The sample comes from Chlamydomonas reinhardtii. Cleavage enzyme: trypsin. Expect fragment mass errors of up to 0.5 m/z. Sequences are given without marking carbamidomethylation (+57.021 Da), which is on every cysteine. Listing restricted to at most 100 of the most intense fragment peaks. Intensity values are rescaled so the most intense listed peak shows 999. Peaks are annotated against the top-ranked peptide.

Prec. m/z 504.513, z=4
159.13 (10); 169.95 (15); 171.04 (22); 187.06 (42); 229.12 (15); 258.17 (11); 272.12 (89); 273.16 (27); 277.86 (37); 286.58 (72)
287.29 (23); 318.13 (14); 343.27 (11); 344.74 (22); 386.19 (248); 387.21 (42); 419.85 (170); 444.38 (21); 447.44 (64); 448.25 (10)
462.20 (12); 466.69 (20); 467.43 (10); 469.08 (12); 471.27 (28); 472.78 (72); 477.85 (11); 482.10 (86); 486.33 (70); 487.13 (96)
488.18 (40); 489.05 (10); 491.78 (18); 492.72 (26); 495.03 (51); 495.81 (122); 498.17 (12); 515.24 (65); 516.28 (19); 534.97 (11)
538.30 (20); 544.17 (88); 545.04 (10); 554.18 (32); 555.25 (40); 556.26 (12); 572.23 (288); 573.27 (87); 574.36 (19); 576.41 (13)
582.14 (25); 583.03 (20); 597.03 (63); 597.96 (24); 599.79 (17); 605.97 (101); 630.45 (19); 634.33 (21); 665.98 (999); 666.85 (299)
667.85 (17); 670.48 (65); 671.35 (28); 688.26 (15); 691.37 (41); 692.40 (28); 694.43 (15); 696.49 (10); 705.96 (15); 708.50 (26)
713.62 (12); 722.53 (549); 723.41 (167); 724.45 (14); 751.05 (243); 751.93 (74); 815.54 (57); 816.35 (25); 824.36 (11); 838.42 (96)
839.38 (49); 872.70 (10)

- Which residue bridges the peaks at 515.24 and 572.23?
  The gap amounts to 56.99; the matching residue is glycine (G) at residue mass 57.02.

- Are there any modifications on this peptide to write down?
  No modification to report.

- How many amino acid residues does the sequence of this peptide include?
  18 amino acid residues.

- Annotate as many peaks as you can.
  y2+ +PR 272.12 | y3+ +N 386.19 | y4+ +E 515.24 | y5+ +G 572.23 | y5++ 286.58 | y9++ 492.72 | y16+++ 605.97 | b12++ 665.98 | b13++ +L 722.53 | b13+++ 482.10 | b14++ +G 751.05 | b15++ +E 815.54 | b15+++ 544.17 | y5-H2O+ 554.18 | y5-NH3+ 555.25 | y3+ isotope 387.21 | y4+ isotope 516.28 | y5-NH3+ isotope 556.26 | y5+ isotope 573.27

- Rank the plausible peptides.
  SLLHESNLHLDALGENPR (firm, 99%)

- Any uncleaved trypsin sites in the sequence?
  Count: 0.